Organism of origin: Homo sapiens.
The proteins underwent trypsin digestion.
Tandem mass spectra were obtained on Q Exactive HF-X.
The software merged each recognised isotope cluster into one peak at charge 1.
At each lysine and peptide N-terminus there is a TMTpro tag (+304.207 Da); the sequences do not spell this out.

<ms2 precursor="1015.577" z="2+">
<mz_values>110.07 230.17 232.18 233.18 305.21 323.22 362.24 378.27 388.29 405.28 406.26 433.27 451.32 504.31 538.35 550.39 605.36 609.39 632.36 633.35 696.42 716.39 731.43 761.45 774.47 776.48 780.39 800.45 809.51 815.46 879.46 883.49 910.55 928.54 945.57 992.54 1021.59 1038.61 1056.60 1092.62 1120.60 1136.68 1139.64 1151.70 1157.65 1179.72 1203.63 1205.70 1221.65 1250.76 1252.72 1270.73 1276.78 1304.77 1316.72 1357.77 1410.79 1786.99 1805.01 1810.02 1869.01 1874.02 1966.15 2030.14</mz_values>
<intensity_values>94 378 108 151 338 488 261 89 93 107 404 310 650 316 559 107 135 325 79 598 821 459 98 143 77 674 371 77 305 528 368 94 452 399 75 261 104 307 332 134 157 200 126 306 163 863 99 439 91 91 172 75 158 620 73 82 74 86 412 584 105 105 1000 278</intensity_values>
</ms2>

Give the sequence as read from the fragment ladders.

The neutral mass is 2029.139 Da for the 2+ precursor at m/z 1015.577.

y series | from C-terminus | start H2O + H+ (19.018):
y1 451.32: +432.30 = K(+304.21)
y2 538.35: +87.03 = S
y3 609.39: +71.04 = A
y4 696.42: +87.03 = S
y5 809.51: +113.09 = L/I
y6 910.55: +101.04 = T
y7 1038.61: +128.06 = Q
y8 1151.70: +113.09 = L/I
y9 1250.76: +99.06 = V
MH+ minus the last y ion: 779.39 = unidentified residues

b series (read from the N-terminus; start 1.007, a proton):
b1 362.24: +361.23 = G with the terminal +304.21
b2 433.27: +71.03 = A
b3 504.31: +71.04 = A
b4 633.35: +129.04 = E
b5 780.39: +147.04 = M(+15.99)
b6 879.46: +99.07 = V
b7 992.54: +113.08 = L/I
b8 1120.60: +128.06 = Q
b9 1221.65: +101.05 = T

GAAEM[+15.9949]VLQTISASK is the matched peptide, and its calculated mass is 2029.137 Da. Telling L from I takes more than these masses.

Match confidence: confident
Matched peaks: whole tag 305.21, b1 362.24, a2 405.28, b2 433.27, y1 451.32, b3 504.31, y2 538.35, a4 605.36, y3 609.39, b4 633.35, y4 696.42, b5-CH4SO 716.39, b5 780.39, y5 809.51, b6-CH4SO 815.46, b6 879.46, y6 910.55, b7-CH4SO 928.54, b7 992.54, y7-NH3 1021.59, y7 1038.61, b8-CH4SO 1056.60, b8 1120.60, y8 1151.70, b9-CH4SO 1157.65, b9-H2O 1203.63, b9 1221.65, y9 1250.76, b10-CH4SO 1270.73, b10-H2O 1316.72, b11-CH4SO 1357.77, prec 2030.14